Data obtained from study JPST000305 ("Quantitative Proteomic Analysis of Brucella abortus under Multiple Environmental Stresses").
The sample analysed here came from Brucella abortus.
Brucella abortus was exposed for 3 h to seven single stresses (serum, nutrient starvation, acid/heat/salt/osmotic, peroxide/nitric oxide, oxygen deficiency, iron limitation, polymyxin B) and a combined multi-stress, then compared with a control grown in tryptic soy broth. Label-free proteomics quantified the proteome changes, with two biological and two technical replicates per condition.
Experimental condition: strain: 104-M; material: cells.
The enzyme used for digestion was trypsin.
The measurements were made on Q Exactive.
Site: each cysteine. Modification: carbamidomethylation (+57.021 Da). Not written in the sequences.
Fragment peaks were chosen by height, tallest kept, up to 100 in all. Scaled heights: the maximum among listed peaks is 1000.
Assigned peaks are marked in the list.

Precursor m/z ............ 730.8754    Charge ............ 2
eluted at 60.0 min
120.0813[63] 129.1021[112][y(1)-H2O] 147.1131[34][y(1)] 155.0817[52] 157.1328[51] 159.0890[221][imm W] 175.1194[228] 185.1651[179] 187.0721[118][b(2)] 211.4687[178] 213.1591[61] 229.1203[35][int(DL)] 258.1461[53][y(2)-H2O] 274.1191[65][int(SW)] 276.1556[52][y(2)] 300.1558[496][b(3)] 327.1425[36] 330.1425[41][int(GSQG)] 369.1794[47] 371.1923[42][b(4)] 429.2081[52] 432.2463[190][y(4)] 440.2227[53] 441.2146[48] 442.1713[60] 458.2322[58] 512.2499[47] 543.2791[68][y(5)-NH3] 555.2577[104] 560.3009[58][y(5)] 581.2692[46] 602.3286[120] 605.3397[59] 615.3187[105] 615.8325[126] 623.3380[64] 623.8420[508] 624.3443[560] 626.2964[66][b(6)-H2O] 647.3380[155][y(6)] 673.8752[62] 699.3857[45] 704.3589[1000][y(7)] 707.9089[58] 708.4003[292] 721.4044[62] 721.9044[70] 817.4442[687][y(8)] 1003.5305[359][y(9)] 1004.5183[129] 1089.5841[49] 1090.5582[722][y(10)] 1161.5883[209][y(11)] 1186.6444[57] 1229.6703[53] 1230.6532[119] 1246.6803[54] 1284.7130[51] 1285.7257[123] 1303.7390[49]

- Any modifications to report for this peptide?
  Negative.

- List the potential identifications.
  ADLASWLGSQGVEK
Est. probability: 99%